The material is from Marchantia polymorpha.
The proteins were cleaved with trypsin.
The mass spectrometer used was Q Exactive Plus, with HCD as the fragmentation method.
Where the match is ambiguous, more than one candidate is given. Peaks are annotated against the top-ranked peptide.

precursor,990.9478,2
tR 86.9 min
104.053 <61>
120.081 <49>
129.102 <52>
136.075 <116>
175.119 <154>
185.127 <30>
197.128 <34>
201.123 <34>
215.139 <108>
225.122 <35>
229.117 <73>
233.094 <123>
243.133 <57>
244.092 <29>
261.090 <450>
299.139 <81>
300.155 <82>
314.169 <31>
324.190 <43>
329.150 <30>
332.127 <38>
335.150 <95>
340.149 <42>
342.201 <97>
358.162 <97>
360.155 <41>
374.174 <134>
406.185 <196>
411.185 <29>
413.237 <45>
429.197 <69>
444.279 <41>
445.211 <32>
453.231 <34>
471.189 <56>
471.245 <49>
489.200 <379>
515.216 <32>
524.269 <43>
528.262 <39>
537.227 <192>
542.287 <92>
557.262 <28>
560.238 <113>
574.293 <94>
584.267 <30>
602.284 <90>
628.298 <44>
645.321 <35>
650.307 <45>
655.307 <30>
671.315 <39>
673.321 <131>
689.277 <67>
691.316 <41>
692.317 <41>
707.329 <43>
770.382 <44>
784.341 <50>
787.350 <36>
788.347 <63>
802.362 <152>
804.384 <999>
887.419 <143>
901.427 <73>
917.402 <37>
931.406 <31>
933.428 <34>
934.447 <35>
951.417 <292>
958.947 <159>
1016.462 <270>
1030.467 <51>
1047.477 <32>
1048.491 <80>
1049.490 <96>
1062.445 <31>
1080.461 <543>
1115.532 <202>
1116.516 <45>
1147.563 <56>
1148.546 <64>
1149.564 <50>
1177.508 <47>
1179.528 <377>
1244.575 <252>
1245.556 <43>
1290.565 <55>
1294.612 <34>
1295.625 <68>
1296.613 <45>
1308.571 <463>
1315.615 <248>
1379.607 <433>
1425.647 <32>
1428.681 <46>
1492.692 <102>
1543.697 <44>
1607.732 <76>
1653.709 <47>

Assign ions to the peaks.
y1 = 175.12, y2 = 335.15, y3 = 406.19, y4 = 537.23, y5 = 650.31, y6 = 707.33, y7 = 804.38, y8 = 951.42, y9 = 1080.46, y10 = 1179.53, y11 = 1308.57, y12 = 1379.61, y13 = 1492.69, y14 = 1607.73, b2 = 261.09, b3 = 374.17, b4 = 489.20, b5 = 602.28, b6 = 673.32, b7 = 802.36, b8 = 901.43, b9 = 1030.47, b10 = 1177.51, y7-NH3 = 787.35, y8-CH4SO = 887.42, y9-CH4SO = 1016.46, y9-H2O = 1062.45, y10-CH4SO = 1115.53, y11-CH4SO = 1244.58, y11-H2O = 1290.57, y12-CH4SO = 1315.62, b4-H2O = 471.19, b5-H2O = 584.27, b6-H2O = 655.31, a2 = 233.09, a5 = 574.29, precursor-CH4SO++ = 958.95, LA internal = 185.13, LD-CO internal = 201.12, EL-CO internal = 215.14, EL-H2O internal = 225.12, LD internal = 229.12, EL internal = 243.13, DLA internal = 300.16, LAE internal = 314.17, ELD-H2O internal = 340.15, LDL internal = 342.20, ELD internal = 358.16, LDLA internal = 413.24, DLAE internal = 429.20, ELDL internal = 471.25, imm. M = 104.05

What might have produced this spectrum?
MELDLAEVEM[+15.9949]PGLMAC[+57.0215]R 99%

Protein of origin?
Adenosylhomocysteinase (AXG93_4360s1170, A0A176W2L4), residues 142 to 158.

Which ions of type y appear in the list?
y1, y2, y3, y4, y5, y6, y7, y8, y9, y10, y11, y12, y13 and y14.

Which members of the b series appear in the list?
b2, b3, b4, b5, b6, b7, b8, b9 and b10.

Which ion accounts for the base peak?
At m/z 804.384: y7, corresponding to the last 7 residues (PGLMACR), charge 1+.